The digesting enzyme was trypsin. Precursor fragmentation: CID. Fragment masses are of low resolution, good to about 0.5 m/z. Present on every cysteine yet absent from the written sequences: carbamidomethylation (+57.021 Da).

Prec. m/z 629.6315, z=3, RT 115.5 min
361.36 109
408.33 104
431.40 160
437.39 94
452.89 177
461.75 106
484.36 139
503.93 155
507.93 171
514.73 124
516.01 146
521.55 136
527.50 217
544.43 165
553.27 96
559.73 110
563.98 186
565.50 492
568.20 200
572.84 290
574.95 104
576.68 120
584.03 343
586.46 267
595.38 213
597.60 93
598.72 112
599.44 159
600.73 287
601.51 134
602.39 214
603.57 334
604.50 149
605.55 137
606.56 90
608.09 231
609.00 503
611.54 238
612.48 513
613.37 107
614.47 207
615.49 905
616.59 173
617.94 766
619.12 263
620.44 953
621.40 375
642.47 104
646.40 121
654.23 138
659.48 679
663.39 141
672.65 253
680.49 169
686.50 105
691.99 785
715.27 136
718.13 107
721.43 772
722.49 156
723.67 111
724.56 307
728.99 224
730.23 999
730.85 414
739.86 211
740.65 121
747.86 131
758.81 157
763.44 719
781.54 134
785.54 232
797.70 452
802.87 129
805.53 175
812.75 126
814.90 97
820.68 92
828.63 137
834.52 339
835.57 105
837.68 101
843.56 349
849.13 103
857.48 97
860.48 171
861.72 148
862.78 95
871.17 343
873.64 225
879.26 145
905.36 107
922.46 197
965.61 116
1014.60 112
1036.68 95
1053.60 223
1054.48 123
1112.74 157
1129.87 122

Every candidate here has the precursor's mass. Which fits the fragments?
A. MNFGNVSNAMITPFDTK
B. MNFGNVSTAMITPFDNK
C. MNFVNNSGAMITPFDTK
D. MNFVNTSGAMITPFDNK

Best fit: B
b and y ions with a match: 4 for A, 12 for B, 3 for C and 10 for D.

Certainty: 99%
Identified fragments: 461.75 is b9++, 527.50 is b10++, 584.03 is b11++, 620.44 is y5, 621.40 is y5 isotope, 663.39 is b6, 721.43 is y6, 722.49 is y6 isotope, 834.52 is y7, 835.57 is y7 isotope, 871.17 is b16++, 922.46 is b9, 965.61 is y8, 1036.68 is y9, 1053.60 is b10, 1054.48 is b10 isotope